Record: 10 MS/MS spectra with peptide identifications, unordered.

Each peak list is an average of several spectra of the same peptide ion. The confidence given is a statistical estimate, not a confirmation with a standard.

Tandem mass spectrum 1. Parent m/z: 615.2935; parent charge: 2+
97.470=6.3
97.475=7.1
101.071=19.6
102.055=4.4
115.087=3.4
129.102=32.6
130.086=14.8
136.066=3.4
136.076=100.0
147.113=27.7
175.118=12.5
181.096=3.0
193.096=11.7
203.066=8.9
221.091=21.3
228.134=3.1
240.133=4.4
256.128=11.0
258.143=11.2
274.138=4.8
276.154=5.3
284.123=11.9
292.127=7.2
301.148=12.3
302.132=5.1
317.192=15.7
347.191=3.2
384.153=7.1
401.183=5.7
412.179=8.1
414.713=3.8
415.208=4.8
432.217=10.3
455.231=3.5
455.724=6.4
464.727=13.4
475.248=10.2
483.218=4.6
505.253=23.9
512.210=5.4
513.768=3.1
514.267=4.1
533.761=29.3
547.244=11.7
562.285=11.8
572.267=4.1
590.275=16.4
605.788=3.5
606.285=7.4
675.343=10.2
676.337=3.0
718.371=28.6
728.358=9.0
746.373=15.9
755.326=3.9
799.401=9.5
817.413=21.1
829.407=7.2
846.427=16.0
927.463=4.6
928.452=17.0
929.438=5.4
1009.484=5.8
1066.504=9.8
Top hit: YGYQKDQAEK (0.99)
Matched peaks: 147.11: y1, 276.15: y2, 347.19: y3, 475.25: y4, 590.28: y5, 718.37: y6, 846.43: y7, 1009.48: y8, 505.25: y8++, 1066.50: y9, 533.76: y9++, 221.09: b2, 384.15: b3, 512.21: b4, 755.33: b6, 129.10: y1-H2O, 130.09: y1-NH3, 258.14: y2-H2O, 572.27: y5-H2O, 829.41: y7-NH3, 414.71: y7-H2O++, 415.21: y7-NH3++, 193.10: a2, 606.29: parent-H2O++, 292.13: internal YQ, 101.07: immonium Q, 102.06: immonium E, 136.08: immonium Y

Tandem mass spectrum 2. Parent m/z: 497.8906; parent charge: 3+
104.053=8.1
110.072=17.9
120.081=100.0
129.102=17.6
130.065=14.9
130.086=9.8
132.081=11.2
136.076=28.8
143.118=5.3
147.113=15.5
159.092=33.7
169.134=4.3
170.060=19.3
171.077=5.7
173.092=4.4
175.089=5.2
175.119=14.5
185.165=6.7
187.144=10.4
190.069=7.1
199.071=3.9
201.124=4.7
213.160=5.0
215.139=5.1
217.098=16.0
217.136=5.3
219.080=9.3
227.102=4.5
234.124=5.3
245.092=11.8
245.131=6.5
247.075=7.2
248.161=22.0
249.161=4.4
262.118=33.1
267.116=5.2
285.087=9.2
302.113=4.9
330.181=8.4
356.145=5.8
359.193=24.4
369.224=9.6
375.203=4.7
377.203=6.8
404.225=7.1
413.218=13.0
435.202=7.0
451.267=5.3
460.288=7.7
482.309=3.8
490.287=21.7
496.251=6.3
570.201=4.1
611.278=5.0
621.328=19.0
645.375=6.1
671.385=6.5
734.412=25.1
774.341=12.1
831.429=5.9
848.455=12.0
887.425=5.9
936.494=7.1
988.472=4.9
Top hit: WDMATLYDHPDK (0.99)
Matched peaks: 147.11: y1, 359.19: y3, 496.25: y4, 611.28: y5, 774.34: y6, 887.43: y7, 988.47: y8, 302.11: b2, 129.10: y1-H2O, 130.09: y1-NH3, 104.05: immonium M, 110.07: immonium H, 136.08: immonium Y, 159.09: immonium W

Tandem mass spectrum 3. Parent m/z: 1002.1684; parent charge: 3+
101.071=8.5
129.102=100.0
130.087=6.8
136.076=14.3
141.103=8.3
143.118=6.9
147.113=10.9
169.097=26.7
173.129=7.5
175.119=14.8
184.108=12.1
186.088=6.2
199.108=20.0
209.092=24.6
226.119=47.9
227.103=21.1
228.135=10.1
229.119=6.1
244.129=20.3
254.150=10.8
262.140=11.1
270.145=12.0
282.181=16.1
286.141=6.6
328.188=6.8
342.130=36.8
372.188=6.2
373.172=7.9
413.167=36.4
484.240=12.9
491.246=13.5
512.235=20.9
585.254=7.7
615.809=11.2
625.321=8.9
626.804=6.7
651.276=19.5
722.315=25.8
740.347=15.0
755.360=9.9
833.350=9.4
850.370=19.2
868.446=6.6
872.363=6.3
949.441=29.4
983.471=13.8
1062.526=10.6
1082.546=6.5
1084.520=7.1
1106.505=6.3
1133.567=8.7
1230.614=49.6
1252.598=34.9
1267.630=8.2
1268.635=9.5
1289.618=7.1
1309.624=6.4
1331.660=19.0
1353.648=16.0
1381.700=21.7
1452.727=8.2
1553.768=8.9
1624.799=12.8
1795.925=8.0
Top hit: DKPEDAVLDVQGIATVTPAIVQAC[Carbamidomethyl]TQDK with a sodium ion in place of a proton (+21.982 Da); the site is not settled (0.99)
Matched peaks: 147.11: y1, 262.14: y2, 491.25: y4, 651.28: y5, 722.32: y6, 850.37: y7, 949.44: y8, 1062.53: y9, 1133.57: y10, 1230.61: y11, 615.81: y11++, 1331.66: y12, 244.13: b2, 585.25: b5, 755.36: b7, 868.45: b8, 1289.62: b12, 129.10: y1-H2O, 130.09: y1-NH3, 372.19: y3-H2O, 373.17: y3-NH3, 833.35: y7-NH3, 226.12: b2-H2O, 227.10: b2-NH3, 270.15: internal TPA, 282.18: internal PAI, 286.14: internal DAV, 342.13: internal PED, 413.17: internal PEDA, 512.24: internal PEDAV, 625.32: internal PEDAVL, 101.07: immonium Q

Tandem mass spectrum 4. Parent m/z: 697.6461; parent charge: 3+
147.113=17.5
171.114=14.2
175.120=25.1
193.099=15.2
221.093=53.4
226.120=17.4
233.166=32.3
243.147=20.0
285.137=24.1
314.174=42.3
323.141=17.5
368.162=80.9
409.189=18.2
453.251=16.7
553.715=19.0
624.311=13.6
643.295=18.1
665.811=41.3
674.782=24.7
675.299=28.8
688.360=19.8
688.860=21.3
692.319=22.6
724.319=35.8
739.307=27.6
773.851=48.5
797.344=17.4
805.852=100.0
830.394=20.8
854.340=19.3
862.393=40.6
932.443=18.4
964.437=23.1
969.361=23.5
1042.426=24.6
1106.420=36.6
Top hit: YGFIYVNKHDDGTGDM[Oxidation]SR (0.99)
Matched peaks: 175.12: y1, 409.19: y3, 739.31: y7, 854.34: y8, 969.36: y9, 1106.42: y10, 553.72: y10++, 674.78: y12++, 724.32: y13++, 805.85: y14++, 862.39: y15++, 964.44: y17++, 643.30: y17+++, 221.09: b2, 368.16: b3, 1042.43: y10-CH4SO, 692.32: y13-CH4SO++, 773.85: y14-CH4SO++, 797.34: y14-NH3++, 830.39: y15-CH4SO++, 932.44: y17-CH4SO++, 193.10: a2, 243.15: internal NK

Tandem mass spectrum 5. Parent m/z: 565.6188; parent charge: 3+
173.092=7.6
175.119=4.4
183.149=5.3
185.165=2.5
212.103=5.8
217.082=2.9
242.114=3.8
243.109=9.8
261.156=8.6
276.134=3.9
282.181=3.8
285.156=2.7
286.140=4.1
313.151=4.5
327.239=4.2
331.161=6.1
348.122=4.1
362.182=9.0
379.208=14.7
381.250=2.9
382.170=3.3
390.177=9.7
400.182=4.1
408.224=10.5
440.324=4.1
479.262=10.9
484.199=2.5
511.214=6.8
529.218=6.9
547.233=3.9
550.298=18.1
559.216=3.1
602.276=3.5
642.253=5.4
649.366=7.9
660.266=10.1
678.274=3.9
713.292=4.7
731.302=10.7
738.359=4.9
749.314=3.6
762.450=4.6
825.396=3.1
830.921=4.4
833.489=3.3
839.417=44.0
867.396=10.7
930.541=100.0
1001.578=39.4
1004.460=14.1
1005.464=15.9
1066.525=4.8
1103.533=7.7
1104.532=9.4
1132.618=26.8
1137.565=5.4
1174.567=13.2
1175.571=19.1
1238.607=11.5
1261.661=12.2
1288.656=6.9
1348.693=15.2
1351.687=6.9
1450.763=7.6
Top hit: ATGTSEM[Oxidation]APALVAAFGGK (0.98)
Matched peaks: 261.16: y3, 408.22: y4, 479.26: y5, 550.30: y6, 649.37: y7, 762.45: y8, 833.49: y9, 930.54: y10, 1001.58: y11, 173.09: b2, 331.16: b4, 547.23: b6, 212.10: b3-H2O, 313.15: b4-H2O, 400.18: b5-H2O, 276.13: internal AFG, 282.18: internal PAL, 348.12: internal EM[Oxidation]A, 381.25: internal PALV

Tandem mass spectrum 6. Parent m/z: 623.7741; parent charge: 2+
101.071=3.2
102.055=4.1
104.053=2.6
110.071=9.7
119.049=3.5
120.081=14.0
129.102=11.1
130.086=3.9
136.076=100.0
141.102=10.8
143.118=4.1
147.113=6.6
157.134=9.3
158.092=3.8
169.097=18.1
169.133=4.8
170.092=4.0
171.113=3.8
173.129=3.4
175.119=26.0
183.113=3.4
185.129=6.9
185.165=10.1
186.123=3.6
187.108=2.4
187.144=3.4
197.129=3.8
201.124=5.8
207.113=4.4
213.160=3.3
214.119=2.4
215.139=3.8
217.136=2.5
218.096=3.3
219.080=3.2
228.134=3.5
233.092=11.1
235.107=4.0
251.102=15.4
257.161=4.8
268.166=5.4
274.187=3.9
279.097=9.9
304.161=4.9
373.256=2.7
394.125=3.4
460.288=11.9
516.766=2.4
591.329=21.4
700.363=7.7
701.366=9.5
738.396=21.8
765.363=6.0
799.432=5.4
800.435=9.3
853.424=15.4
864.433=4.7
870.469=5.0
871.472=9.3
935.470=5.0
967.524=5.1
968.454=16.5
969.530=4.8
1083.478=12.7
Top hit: YDDN[Deamidated]FMSVVR (0.99)
Matched peaks: 175.12: y1, 274.19: y2, 373.26: y3, 460.29: y4, 591.33: y5, 738.40: y6, 853.42: y7, 968.45: y8, 1083.48: y9, 279.10: b2, 394.13: b3, 158.09: y1-NH3, 257.16: y2-NH3, 251.10: a2, 169.10: internal SV-H2O, 187.11: internal SV, 219.08: internal MS, 104.05: immonium M, 120.08: immonium F, 136.08: immonium Y

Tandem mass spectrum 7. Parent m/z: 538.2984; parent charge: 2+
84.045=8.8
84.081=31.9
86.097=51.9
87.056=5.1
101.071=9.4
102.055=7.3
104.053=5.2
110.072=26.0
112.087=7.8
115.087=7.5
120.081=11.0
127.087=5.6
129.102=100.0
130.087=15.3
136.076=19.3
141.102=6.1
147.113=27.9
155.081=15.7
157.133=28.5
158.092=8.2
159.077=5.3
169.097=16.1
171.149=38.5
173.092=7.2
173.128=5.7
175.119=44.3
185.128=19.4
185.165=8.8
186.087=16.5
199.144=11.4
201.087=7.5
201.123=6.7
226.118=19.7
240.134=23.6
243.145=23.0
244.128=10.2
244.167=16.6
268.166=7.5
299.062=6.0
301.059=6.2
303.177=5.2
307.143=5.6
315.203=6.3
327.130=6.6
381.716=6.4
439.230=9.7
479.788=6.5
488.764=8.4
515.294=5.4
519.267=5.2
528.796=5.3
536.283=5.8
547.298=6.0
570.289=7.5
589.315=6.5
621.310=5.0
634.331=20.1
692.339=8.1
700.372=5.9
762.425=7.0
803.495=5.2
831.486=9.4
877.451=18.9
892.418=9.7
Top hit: VVDKSWVSR (0.99)
Matched peaks: 175.12: y1, 547.30: y4, 634.33: y5, 762.43: y6, 381.72: y6++, 877.45: y7, 439.23: y7++, 488.76: y8++, 199.14: b2, 158.09: y1-NH3, 171.15: a2, 84.08: immonium K-NH3, 112.09: immonium R-NH3

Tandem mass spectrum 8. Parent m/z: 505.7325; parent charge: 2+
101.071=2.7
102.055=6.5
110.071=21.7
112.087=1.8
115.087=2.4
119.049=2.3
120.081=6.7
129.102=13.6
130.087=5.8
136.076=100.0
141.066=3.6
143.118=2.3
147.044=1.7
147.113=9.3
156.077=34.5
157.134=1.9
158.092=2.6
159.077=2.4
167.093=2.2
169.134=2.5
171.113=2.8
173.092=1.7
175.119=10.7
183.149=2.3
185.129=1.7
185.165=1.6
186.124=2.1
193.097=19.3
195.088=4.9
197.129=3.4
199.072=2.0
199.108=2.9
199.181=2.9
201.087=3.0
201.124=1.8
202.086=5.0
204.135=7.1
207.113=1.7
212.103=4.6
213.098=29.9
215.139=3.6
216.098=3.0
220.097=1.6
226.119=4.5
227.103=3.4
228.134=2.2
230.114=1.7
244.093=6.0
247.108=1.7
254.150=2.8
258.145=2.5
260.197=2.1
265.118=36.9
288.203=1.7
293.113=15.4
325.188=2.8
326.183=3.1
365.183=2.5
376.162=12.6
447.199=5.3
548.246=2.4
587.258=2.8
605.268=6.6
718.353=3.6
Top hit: YELGTAYGH (0.99)
Matched peaks: 156.08: y1, 213.10: y2, 376.16: y3, 447.20: y4, 548.25: y5, 605.27: y6, 718.35: y7, 293.11: b2, 195.09: y2-H2O, 587.26: y6-H2O, 265.12: a2, 141.07: internal GT-H2O, 143.12: internal LG-CO, 159.08: internal GT, 171.11: internal LG, 173.09: internal TA, 212.10: internal GTA-H2O, 230.11: internal GTA, 102.06: immonium E, 110.07: immonium H, 136.08: immonium Y

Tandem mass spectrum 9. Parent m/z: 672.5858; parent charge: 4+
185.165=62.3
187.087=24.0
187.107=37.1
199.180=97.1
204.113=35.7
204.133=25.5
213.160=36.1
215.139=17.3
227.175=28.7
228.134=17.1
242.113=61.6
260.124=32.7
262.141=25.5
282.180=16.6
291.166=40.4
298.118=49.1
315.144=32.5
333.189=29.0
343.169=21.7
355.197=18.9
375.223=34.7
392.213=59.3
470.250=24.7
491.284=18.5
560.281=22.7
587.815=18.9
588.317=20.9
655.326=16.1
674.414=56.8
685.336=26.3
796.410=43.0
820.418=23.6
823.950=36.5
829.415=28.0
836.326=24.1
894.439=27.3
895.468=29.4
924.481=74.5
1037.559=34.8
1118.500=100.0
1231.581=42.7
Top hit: WQFDDDKLNTLHHLGAGTFVTSGK (0.90)
Matched peaks: 204.13: y2, 291.17: y3, 392.21: y4, 491.28: y5, 796.41: y8, 924.48: y10, 1037.56: y11, 587.82: y12++, 820.42: y16++, 315.14: b2, 187.11: y2-NH3, 298.12: b2-NH3, 588.32: y12++ iso1

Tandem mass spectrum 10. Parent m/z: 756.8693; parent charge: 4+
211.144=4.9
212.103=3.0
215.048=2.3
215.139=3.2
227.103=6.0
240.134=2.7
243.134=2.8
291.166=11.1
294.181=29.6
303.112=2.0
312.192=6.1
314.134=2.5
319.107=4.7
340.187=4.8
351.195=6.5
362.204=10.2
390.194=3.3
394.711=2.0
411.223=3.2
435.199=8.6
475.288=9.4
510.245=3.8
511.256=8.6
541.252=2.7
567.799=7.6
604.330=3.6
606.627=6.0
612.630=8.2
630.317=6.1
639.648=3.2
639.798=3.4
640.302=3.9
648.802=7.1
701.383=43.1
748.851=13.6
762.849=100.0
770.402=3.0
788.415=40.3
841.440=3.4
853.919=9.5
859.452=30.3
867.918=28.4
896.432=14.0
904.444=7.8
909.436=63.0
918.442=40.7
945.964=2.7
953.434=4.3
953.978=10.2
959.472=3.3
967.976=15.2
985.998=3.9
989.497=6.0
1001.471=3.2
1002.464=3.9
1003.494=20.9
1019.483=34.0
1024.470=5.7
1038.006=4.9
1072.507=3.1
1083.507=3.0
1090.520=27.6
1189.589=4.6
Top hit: YRDERYPTQSPMPLTVAC[Carbamidomethyl]ASPELASGK (0.99)
Matched peaks: 291.17: y3, 362.20: y4, 475.29: y5, 604.33: y6, 701.38: y7, 351.20: y7++, 788.42: y8, 394.71: y8++, 859.45: y9, 1019.48: y10, 510.25: y10++, 1090.52: y11, 1189.59: y12, 435.20: b3, 541.25: b8++, 648.80: b10++, 762.85: b12++, 867.92: b14++, 918.44: b15++, 612.63: b15+++, 967.98: b16++, 1003.49: b17++, 1083.51: b18++, 770.40: y8-H2O, 841.44: y9-H2O, 1001.47: y10-H2O, 1002.46: y10-NH3, 1072.51: y11-H2O, 639.80: b10-H2O++, 909.44: b15-H2O++, 211.14: internal PL, 215.14: internal LT, 227.10: internal PE, 243.13: internal EL, 294.18: internal PLT-H2O, 303.11: internal AC[Carbamidomethyl]A, 312.19: internal PLT, 314.13: internal SPE, 319.11: internal C[Carbamidomethyl]AS, 340.19: internal PEL, 411.22: internal PELA, 511.26: internal PTQSP, 640.30: b10-H2O++ iso1

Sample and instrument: Source organism: Escherichia coli. For these spectra the fragmentation method was HCD.